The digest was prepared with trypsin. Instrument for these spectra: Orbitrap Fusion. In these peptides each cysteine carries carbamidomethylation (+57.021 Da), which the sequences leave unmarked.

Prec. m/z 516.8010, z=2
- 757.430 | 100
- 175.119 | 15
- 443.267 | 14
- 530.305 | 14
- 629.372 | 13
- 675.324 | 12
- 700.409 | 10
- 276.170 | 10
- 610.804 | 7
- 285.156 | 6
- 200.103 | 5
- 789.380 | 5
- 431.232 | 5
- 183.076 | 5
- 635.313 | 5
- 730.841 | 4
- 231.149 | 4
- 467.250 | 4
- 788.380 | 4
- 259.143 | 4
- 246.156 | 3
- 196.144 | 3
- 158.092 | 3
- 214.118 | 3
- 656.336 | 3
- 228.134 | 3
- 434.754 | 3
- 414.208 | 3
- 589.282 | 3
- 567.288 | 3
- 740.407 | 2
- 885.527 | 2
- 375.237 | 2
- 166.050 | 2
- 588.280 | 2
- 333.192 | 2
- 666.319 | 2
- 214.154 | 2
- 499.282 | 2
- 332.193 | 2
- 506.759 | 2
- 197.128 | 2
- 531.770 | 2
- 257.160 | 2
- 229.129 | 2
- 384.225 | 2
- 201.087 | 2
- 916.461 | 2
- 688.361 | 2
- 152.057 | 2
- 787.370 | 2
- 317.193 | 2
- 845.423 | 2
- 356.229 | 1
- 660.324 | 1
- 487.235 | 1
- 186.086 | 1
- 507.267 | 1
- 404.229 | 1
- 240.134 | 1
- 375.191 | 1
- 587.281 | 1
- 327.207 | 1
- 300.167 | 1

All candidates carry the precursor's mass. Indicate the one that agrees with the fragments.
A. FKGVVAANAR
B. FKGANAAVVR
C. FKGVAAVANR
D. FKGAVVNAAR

D.

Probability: 99%
Peak labels:
* 175.119 = y1
* 246.156 = y2
* 317.193 = y3
* 431.232 = y4
* 530.305 = y5
* 629.372 = y6
* 700.409 = y7
* 757.430 = y8
* 885.527 = y9
* 443.267 = y9^2
* 276.170 = b2
* 333.192 = b3
* 404.229 = b4
* 158.092 = y1-17
* 229.129 = y2-17
* 300.167 = y3-17
* 414.208 = y4-17
* 740.407 = y8-17
* 434.754 = y9-17^2
* 259.143 = b2-17
* 186.086 = int(NA)
* 214.118 = int(VN)
* 228.134 = int(GAV)
* 257.160 = int(KGA)
* 285.156 = int(VNA)
* 356.229 = int(KGAV)
* 384.225 = int(AVVN)